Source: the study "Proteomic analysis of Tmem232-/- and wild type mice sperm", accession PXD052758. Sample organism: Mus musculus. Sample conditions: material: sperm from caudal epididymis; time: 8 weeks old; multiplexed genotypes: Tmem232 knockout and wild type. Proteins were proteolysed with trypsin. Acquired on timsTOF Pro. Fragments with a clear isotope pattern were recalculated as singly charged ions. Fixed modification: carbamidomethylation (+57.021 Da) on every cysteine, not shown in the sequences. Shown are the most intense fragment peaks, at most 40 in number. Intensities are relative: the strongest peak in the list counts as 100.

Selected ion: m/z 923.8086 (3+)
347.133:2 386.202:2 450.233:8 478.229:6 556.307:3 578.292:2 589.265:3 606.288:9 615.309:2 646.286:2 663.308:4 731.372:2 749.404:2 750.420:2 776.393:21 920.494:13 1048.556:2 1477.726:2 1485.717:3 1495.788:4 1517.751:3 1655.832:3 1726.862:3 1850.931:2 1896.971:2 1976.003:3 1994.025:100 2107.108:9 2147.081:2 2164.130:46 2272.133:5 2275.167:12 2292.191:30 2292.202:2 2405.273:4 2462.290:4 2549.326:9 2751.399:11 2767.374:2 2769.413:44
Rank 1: GYSGLQGLPGLAGLHGDQGAP[Oxidation]GPVGPAGPR
Match probability: 35%
Competing matches: other [65%]
Fragment ions: y8 (750.420), y10 (920.494), y12 (1048.556), y16 (1485.717), y18 (1655.832), y19 (1726.862), y21 (1896.971), y22 (1994.025), y23 (2107.108), y24 (2164.130), y25 (2292.191), y26 (2405.273), y27 (2462.290), y28 (2549.326), b5 (478.229), b6 (606.288), b7 (663.308), b8 (776.393), y22-H2O (1976.003), y24-NH3 (2147.081), y25-NH3 (2275.167), b4-H2O (347.133), b6-NH3 (589.265), b7-NH3 (646.286), b16-NH3 2+ (731.372), a5 (450.233), a6 (578.292), precursor (2769.413), int(SGLQ) (386.202)